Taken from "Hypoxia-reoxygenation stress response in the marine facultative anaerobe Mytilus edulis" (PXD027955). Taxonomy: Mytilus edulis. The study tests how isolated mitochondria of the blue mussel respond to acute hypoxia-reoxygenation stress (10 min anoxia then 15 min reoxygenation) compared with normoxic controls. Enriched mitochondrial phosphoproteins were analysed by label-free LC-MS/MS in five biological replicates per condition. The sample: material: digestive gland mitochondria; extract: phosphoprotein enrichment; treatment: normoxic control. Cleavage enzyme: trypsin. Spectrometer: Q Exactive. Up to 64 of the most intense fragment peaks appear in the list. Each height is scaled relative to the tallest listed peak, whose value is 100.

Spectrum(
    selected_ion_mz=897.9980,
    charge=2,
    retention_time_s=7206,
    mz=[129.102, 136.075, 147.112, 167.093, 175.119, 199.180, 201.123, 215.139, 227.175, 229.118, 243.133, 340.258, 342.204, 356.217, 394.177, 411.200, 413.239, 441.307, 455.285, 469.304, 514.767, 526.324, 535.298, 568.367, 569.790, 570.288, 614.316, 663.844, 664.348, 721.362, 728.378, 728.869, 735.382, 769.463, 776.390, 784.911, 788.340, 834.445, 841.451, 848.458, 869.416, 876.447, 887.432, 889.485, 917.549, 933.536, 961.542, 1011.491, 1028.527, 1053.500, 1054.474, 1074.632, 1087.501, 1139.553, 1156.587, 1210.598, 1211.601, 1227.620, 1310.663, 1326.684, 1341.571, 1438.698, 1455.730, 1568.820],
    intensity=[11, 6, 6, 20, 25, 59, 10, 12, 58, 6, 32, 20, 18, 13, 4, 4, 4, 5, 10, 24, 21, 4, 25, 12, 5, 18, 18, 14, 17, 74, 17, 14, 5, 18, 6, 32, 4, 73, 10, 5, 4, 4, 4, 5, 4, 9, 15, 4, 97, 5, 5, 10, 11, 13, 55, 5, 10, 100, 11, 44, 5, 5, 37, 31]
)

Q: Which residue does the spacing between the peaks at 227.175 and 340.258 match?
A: Gap 113.083: leucine or isoleucine (L/I), residue mass 113.084.

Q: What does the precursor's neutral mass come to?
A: Mass (neutral) 1793.981 Da, computed as (m/z − 1.00728) × 2.

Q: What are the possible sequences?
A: LILEVAQH(+57.02)LGENFVR
P(correct): 0.90

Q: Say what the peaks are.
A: 175.119 is y1+, 199.180 is a2+, 201.123 is internal EV-CO, 215.139 is internal LE-CO, 227.175 is b2+, 229.118 is internal EV, 243.133 is internal LE, 340.258 is b3+, 342.204 is internal LEV, 356.217 is internal ILE, 413.239 is internal LEVA, 441.307 is a4+, 455.285 is internal ILEV, 469.304 is b4+, 514.767 is y8++, 535.298 is y4+, 568.367 is b5+, 569.790 is y9-H2O++, 570.288 is y9-NH3++, 614.316 is y10++, 663.844 is y11++, 664.348 is y5+, 721.362 is y6+, 728.378 is y12++, 776.390 is y13-NH3++, 784.911 is y13++, 834.445 is y7+, 841.451 is y14++, 889.485 is precursor-NH3++, 961.542 is b8+, 1011.491 is y8-NH3+, 1028.527 is y8+, 1074.632 is b9+, 1139.553 is y9-NH3+, 1156.587 is y9+, 1210.598 is y10-NH3+, 1227.620 is y10+, 1326.684 is y11+, 1438.698 is y12-NH3+, 1455.730 is y12+, 1568.820 is y13+

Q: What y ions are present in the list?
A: y1, y4, y5, y6, y7, y8, y9, y10, y11, y12, y13 and y14.

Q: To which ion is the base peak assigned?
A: The signal at m/z 1227.620 corresponds to y10+, namely the last 10 residues (AQHLGENFVR), charge 1+.

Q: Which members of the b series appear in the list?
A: b2, b3, b4, b5, b8 and b9.

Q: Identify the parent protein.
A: ATP synthase subunit beta (MEDL_31158, A0A8S3S6H1), residues 89 to 103 (not unique: other genes encoding it, 1).